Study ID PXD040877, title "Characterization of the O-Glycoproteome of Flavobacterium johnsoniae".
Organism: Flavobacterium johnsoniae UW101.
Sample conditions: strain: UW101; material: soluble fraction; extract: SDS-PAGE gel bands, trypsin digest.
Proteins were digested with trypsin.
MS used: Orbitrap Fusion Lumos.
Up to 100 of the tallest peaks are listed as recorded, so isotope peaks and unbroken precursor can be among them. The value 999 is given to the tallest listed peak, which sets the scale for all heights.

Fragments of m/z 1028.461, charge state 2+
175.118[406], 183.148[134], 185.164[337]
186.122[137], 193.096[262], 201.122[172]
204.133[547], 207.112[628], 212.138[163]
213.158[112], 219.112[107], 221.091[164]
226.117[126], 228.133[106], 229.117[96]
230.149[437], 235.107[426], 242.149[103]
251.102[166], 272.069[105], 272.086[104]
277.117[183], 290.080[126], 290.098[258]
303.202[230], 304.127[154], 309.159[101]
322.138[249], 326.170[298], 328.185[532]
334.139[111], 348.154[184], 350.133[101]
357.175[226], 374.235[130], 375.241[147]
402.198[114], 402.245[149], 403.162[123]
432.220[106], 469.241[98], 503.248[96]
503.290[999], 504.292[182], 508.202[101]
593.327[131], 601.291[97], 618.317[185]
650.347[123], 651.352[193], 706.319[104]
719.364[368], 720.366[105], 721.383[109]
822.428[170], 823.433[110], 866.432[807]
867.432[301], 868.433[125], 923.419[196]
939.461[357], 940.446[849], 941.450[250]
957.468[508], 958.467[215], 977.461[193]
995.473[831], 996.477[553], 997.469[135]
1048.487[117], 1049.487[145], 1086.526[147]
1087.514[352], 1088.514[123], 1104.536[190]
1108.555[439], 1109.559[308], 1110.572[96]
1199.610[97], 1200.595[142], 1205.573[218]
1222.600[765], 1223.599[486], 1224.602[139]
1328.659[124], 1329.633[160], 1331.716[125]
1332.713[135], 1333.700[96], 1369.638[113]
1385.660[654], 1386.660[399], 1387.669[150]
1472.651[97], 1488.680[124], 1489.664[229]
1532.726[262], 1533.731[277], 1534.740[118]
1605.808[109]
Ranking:
1. AYSSDFYNLEFTDTNLR (prob. 99%)
PTMs: none | Calculated monoisotopic mass: 2054.9222 Da | Share of listed intensity explained: 49% | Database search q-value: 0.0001 | Protein: RagB/SusD domain protein (Fjoh_3524, A5FE35) | Residues: 355-371 | Organism: Flavobacterium johnsoniae | Neutral mass: 2054.907 Da | Residues whose order the peaks leave open: A1-Y2, S4-D5, N15-L16
Peak labels:
175.118: y(1)
207.112: a(2)
235.107: b(2)
272.086: int. SSD-H2O
290.098: int. SSD
304.127: b(3)-H2O
322.138: b(3)
350.133: int. SDF
357.175: int. NLE
402.245: y(3)
503.290: y(4)
504.292: y(4) 13C
601.291: y(5)-NH3
618.317: y(5)
719.364: y(6)
720.366: y(6) 13C
866.432: y(7)
867.432: y(7) 13C
868.433: y(7) 13C2
977.461: y(8)-H2O
995.473: y(8)
996.477: y(8) 13C
1108.555: y(9)
1109.559: y(9) 13C
1110.572: y(9) 13C2
1205.573: y(10)-NH3
1222.600: y(10)
1223.599: y(10) 13C
1224.602: y(10) 13C2
1385.660: y(11)
1386.660: y(11) 13C
1387.669: y(11) 13C2
1532.726: y(12)
1533.731: y(12) 13C
1534.740: y(12) 13C2